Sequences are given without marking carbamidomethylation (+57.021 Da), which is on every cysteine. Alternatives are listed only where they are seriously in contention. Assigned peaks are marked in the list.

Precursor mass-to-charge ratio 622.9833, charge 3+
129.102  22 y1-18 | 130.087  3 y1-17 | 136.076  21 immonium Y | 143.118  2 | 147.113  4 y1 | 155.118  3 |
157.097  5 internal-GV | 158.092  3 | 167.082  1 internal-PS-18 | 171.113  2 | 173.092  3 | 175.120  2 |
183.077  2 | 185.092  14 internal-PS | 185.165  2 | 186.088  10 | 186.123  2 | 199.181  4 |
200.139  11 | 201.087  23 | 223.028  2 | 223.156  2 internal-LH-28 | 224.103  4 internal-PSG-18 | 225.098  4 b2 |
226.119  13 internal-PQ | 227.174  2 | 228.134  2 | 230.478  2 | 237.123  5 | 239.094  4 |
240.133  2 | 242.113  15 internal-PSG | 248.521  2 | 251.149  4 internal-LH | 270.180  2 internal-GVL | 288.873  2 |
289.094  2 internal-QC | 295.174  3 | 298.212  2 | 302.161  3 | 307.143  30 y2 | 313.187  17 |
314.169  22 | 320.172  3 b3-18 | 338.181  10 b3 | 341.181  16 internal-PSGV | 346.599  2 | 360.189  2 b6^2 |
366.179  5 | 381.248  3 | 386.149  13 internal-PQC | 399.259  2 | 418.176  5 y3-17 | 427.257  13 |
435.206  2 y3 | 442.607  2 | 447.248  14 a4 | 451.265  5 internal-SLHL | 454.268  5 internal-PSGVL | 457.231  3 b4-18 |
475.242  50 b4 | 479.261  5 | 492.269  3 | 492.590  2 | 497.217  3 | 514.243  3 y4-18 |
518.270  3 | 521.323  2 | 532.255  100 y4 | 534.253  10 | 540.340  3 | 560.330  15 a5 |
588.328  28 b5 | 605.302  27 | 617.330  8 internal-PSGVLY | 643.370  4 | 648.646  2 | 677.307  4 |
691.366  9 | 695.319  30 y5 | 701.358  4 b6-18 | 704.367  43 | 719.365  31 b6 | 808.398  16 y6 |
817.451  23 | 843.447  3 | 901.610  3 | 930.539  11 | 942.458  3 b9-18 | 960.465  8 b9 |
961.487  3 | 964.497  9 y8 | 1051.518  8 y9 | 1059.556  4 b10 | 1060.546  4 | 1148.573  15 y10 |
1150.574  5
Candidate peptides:
1. HSLHLMPSGVLYPQCK | 0.99
Modifications: only the fixed ones; Formula: C83H131N23O22S2; Theoretical neutral mass: 1865.9280 Da; Precursor mass error: +0.0 ppm; Share of listed intensity explained: 62%; Bond coverage: 14 of 15; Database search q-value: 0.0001
Probably mixed in: EALLIVSASGGAR (2+), giving y1 175.120, b2 201.087, b3 314.169, b4 427.257, y6 518.270, b5 540.340, y7 605.302, y8 704.367, y9 817.451, y10 930.539

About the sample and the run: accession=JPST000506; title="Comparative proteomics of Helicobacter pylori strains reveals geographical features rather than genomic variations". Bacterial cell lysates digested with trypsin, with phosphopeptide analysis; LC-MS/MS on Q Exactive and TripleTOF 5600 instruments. Conditions of this sample: organism: Helicobacter pylori. Proteolytic enzyme: trypsin.